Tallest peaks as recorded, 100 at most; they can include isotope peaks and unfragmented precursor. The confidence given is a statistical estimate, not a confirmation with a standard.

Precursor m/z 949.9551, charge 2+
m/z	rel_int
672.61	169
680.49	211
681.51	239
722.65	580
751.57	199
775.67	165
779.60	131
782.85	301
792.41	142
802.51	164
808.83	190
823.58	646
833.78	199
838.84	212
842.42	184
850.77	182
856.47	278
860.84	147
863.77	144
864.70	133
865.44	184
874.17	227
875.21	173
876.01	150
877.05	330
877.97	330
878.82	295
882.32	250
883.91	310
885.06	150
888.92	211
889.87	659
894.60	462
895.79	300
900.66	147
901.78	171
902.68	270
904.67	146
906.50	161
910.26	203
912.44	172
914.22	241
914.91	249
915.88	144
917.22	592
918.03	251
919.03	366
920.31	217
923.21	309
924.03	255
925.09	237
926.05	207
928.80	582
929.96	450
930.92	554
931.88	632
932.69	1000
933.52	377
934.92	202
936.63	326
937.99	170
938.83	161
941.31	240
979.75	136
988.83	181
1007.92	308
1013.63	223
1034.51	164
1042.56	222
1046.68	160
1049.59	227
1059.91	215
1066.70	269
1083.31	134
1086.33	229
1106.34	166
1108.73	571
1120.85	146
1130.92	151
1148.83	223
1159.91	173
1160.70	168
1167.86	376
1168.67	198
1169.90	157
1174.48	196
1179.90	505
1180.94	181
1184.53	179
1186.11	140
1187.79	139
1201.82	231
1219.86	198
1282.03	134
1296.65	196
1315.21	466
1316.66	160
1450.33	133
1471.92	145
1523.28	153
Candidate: VSEISSETSEVATFEQR (confidence 0.90)
Modifications: none | Elemental formula: C79H127N21O33 | Calculated mass: 1897.8905 Da | Matched intensity: 8% | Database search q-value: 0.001 | Measured neutral mass: 1897.896 Da | Order not fixed by the main ion series: S2-S6, E10-V11, T13-R17
Labelled peaks:
680.49 y5
751.57 y6
900.66 y16^2
920.31 b9
1049.59 b10 or y9-NH3
1066.70 y9
1167.86 y10
1168.67 y10 M+1
1296.65 y11

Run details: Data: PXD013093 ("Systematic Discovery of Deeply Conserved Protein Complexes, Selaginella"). The material is from Selaginella moellendorffii. Recorded for this sample: run type: fraction series; material: green tissue; extract: native protein extract, size exclusion chromatography; fraction: SEC fraction 04. The proteins had been digested by trypsin. The measurements were made on Orbitrap Fusion Lumos. Low-resolution MS/MS; allow 0.5 m/z on fragment masses.